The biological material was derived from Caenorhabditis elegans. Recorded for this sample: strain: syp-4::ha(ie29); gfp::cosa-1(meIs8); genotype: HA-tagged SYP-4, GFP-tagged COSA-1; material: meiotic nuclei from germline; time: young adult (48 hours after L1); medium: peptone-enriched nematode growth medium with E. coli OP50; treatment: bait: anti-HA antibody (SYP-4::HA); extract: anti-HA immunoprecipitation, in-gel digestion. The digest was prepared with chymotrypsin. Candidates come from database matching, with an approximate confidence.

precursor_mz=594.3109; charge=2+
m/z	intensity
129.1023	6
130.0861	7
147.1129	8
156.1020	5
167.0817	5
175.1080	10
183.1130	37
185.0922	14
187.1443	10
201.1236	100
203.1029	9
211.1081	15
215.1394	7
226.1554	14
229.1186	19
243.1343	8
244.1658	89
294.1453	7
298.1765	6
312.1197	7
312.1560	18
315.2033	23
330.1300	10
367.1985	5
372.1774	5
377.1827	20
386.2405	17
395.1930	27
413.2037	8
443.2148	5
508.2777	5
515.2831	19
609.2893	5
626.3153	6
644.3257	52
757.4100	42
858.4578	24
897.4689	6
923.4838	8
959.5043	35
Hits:
#1 EVTTLEEAAPK (0.99)
Modified residues: none | Protein match: Adenosylhomocysteinase (ahcy-1, P27604) | Protein's organism: Caenorhabditis elegans | Residues whose order the peaks leave open: E1-V2
Fragment annotation: y1+ (147.1129), y2+ (244.1658), y3+ (315.2033), y4+ (386.2405), y5+ (515.2831), y6+ (644.3257), y7+ (757.4100), y8+ (858.4578), y9+ (959.5043), b2+ (229.1186), y1-H2O+ (129.1023), y1-NH3+ (130.0861), y2-H2O+ (226.1554), y3-NH3+ (298.1765), y6-H2O+ (626.3153), b2-H2O+ (211.1081), b3-H2O+ (312.1560), b4-H2O+ (413.2037), a2+ (201.1236), internal-TT-CO (175.1080), internal-TT-H2O (185.0922), internal-TL-CO (187.1443), internal-TT (203.1029), internal-TL (215.1394), internal-LE (243.1343), internal-EEA-H2O (312.1197), internal-EEA (330.1300), internal-LEE (372.1774), internal-LEEA (443.2148)